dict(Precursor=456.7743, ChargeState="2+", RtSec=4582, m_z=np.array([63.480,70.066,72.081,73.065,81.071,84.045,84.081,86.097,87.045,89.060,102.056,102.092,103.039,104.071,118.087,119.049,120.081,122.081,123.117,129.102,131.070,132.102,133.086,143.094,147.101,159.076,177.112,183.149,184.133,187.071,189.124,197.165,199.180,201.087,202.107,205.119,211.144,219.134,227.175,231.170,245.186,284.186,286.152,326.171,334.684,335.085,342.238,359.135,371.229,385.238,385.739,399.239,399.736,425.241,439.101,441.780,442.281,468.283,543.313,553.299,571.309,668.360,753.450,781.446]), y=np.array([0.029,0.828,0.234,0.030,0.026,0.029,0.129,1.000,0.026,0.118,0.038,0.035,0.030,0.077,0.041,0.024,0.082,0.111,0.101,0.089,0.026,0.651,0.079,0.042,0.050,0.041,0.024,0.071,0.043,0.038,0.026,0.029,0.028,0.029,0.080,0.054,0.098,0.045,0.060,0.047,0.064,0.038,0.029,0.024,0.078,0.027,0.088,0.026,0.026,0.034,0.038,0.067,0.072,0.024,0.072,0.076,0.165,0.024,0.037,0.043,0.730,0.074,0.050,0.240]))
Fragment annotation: 132.102 (y1), 245.186 (y2), 342.238 (y3), 371.229 (b3), 571.309 (b5), 668.360 (b6), 334.684 (b6++), 781.446 (b7), 227.175 (y2-H2O), 553.299 (b5-H2O), 326.171 (b6-NH3++), 543.313 (a5), 753.450 (a7), 183.149 (internal-PL-CO), 201.087 (internal-EA), 211.144 (internal-PL), 70.066 (immonium P), 84.045 (immonium E-H2O), 84.081 (immonium K-NH3), 86.097 (immonium L/I), 102.056 (immonium E)
Interpretation: KELEAPLI
Match confidence: 0.65
Other candidates: KALEEPLL (0.25)
Another sequence also explains some of the peaks.
Measured neutral mass: 911.534 Da

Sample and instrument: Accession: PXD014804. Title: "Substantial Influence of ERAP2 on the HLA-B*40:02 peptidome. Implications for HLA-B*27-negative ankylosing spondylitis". Organism: Homo sapiens. Conditions of this sample: strain: HMy2.C1R transfected with HLA-B*40:02; material: B lymphoblastoid cells; extract: HLA class I-bound peptides (W6/32 immunoaffinity, acid elution). No protease step here; the peptides were measured undigested. Setup: Q Exactive, HCD.